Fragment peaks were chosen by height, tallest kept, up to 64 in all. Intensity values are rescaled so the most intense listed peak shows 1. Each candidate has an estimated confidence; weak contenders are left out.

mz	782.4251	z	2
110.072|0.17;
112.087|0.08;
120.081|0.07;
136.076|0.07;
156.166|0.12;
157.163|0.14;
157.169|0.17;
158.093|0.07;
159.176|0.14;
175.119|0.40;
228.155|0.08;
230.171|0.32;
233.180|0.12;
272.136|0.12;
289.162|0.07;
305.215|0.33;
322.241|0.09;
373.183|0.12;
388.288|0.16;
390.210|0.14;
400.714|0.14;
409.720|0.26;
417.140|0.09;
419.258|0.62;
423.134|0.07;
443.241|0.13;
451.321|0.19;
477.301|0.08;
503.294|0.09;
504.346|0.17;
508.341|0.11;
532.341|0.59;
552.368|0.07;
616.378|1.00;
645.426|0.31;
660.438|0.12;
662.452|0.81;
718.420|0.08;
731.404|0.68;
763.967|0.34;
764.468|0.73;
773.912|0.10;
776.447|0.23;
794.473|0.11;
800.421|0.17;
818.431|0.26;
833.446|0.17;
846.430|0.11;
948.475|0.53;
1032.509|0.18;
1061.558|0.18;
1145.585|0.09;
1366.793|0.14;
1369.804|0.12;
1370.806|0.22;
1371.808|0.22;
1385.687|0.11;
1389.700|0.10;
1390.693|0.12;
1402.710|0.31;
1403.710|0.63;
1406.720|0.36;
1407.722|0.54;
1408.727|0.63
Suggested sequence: (tmtpro)-NIWDDIITNR (confidence 99%)
Molecular formula: C63[13C]7H111N17[15N]2O21
Calculated monoisotopic mass: 1562.8377 Da
Precursor error: -1.3 ppm
Bonds covered: 9 of 9
Protein match: DNA-dependent protein kinase catalytic subunit (PRKDC, P78527)
Residues: 3177-3186
Fragment ions: 112.09 (imm. R-NH3); 158.09 (y1-NH3); 175.12 (y1); 272.14 (y2-NH3); 289.16 (y2); 305.22 (whole tag); 373.18 (y3-NH3); 390.21 (y3); 417.14 (int(WDD)); 419.26 (b1); 503.29 (y4); 504.35 (a2); 532.34 (b2); 616.38 (y5); 718.42 (b3); 731.40 (y6); 773.91 (precursor-NH3^2+); 833.45 (b4); 846.43 (y7); 948.48 (b5); 1032.51 (y8); 1061.56 (b6); 1145.59 (y9)

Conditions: Recorded for this sample: organism: Homo sapiens; influenza A virus; strain: A549; material: cells; fraction: F14. Protease used: trypsin. Fragmentation type: HCD.